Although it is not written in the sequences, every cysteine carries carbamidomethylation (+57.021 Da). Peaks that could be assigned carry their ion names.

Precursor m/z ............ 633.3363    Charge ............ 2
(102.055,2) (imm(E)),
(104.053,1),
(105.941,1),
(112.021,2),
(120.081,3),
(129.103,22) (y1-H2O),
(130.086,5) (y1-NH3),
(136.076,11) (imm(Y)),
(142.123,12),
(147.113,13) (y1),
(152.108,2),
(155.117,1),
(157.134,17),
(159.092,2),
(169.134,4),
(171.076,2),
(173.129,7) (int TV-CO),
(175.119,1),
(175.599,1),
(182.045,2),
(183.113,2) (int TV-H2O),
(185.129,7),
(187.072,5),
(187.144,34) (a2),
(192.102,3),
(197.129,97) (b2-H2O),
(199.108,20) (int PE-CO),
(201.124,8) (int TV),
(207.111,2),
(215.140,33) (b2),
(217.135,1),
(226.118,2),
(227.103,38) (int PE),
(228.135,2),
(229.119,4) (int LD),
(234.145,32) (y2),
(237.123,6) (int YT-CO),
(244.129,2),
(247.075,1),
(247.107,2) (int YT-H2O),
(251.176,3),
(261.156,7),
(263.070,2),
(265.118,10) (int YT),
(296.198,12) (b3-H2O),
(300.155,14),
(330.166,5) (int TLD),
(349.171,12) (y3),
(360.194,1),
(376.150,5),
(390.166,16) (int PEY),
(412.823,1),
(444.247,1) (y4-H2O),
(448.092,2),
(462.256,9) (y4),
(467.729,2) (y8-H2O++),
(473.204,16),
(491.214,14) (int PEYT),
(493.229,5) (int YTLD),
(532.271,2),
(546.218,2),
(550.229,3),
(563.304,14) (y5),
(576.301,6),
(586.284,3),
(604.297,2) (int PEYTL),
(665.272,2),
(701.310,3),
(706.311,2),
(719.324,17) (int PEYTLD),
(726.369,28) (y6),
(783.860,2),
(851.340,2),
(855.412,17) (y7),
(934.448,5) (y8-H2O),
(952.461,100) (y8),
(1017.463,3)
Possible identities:
1) ITVPEYTLDSK (0.99)
Molecular formula: C57H92N12O20; Monoisotopic mass: 1264.6551 Da; Mass error: +2.3 ppm; Explained intensity: 79%; Backbone bonds with an ion: 9 of 10; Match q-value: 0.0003; Order taken from the database: I1-T2

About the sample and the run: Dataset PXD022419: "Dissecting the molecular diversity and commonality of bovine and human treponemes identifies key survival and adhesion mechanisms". Digestion: trypsin. Spectra from Q Exactive.